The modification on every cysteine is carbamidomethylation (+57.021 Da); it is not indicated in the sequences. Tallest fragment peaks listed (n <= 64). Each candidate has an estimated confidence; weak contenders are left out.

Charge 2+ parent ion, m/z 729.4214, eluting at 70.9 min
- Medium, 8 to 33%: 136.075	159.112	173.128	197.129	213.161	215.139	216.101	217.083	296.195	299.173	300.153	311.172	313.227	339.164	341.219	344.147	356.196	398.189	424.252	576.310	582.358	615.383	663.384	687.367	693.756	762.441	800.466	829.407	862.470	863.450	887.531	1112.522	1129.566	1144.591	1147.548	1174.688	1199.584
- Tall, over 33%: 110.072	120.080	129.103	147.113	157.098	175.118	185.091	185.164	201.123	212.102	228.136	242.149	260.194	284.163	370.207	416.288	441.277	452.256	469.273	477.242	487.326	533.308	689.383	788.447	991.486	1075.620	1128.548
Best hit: SPVVEALVGLGFAAK, high
Modified residues: none
Precursor mass error: -0.5 ppm
Share of listed intensity explained: 18%
Backbone bonds with an ion: 6 of 14
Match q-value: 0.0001
Observed mass: 1456.828 Da
Peak annotations: immonium F 120.080; y1-H2O 129.103; y1 147.113; a2 157.098; b2 185.091; y2-NH3 201.123; b3 284.163; y7 663.384; y8 762.441; y11 1075.620; y12 1174.688

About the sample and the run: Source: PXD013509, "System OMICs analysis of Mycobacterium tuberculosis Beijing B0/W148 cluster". The biological material was derived from Mycobacterium tuberculosis. Cells grown statically in Middlebrook 7H9 with OADC, bead-beating lysis, SDS/DTT, 1D SDS-PAGE, in-gel trypsin digestion (fractionated or total load), C18 cleanup; nano-LC C18 with Q Exactive HF, data-dependent top-25 HCD. Experimental condition: material: cells; medium: Middlebrook 7H9 with OADC; extract: whole-cell lysate, in-gel trypsin digest. Proteolysis was carried out with trypsin.